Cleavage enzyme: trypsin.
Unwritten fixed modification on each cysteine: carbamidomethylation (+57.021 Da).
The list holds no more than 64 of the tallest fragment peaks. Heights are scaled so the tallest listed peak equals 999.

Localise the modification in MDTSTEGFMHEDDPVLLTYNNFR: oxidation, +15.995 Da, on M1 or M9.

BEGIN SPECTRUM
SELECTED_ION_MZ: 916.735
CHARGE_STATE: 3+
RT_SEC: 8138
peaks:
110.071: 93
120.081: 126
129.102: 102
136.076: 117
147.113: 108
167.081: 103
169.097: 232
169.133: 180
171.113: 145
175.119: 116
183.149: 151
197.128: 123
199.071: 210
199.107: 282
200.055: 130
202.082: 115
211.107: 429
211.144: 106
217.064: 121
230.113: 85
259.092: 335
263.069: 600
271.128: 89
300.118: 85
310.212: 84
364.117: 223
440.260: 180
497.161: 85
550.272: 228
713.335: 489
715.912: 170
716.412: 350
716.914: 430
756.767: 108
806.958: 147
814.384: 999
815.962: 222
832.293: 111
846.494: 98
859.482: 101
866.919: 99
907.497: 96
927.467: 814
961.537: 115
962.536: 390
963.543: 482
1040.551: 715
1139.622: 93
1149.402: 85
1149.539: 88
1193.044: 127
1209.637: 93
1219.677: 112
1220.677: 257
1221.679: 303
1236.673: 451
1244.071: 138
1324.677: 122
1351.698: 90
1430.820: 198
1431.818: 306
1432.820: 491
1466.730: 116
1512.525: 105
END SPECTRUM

Take b2 at 263.069, b3 at 364.117 and y20^2 at 1193.044: this evidence fits M1 and not M9. Assigned site M1: M[Oxidation]DTSTEGFMHEDDPVLLTYNNFR.

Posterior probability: 99%
Assignments: 814.384 [y6]; 927.467 [y7]; 1040.551 [y8]; 263.069 [b2]; 713.335 [y5]; 1236.673 [y10]; 550.272 [y4]; 364.117 [b3]; 199.071 [b2-CH4SO]; 169.133 [int(PV-CO)]; 1193.044 [y20^2]; 120.081 [F immonium]; 197.128 [int(PV)]; 136.076 [Y immonium]; 175.119 [y1]; 1466.730 [y12]; 756.767 [b13^2]; 1512.525 [b13]; 866.919 [y14^2]; 110.071 [H immonium]; 1139.622 [y9]; 1351.698 [y11]; 497.161 [int(HEDD)]; 300.118 [b3-CH4SO]; 310.212 [int(PVL)]